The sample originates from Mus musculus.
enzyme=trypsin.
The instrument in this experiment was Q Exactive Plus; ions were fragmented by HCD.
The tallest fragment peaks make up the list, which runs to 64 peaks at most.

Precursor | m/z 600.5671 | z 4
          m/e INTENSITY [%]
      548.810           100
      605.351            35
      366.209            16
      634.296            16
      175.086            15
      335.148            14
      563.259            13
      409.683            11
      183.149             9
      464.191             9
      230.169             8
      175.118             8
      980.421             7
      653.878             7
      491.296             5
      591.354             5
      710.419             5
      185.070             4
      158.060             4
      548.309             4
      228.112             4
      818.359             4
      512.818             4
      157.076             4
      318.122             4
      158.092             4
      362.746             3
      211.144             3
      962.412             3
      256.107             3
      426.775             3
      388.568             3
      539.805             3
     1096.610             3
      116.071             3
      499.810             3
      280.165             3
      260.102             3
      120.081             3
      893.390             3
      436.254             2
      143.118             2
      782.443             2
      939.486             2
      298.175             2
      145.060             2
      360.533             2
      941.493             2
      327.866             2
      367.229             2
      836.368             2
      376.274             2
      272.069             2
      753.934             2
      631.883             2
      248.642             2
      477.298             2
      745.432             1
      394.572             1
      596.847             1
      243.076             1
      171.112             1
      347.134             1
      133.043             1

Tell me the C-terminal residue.
Arginine, i.e. R.

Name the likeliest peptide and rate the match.
(+229.16)-HK(+229.16)QEDIPISGW(+15.99)AVEC(+57.02)R 90%

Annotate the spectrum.
175.118 y1
335.148 y2
464.191 y3
563.259 y4
634.296 y5
836.368 y6
893.390 y7
980.421 y8
367.229 b1
362.746 b2^2
426.775 b3^2
491.296 b4^2
327.866 b4^3
1096.610 b5
548.810 b5^2
366.209 b5^3
605.351 b6^2
653.878 b7^2
436.254 b7^3
710.419 b8^2
753.934 b9^2
782.443 b10^2
158.092 y1-NH3
318.122 y2-NH3
818.359 y6-H2O
409.683 y6-H2O^2
962.412 y8-H2O
539.805 b5-H2O^2
143.118 int. AV-CO
145.060 int. SG
171.112 int. AV
183.149 int. IP-CO
211.144 int. IP
260.102 int. GW(+15.99)
280.165 int. PIS-H2O
298.175 int. PIS
347.134 int. SGW(+15.99)
133.043 C(cam) immonium
230.169 whole tag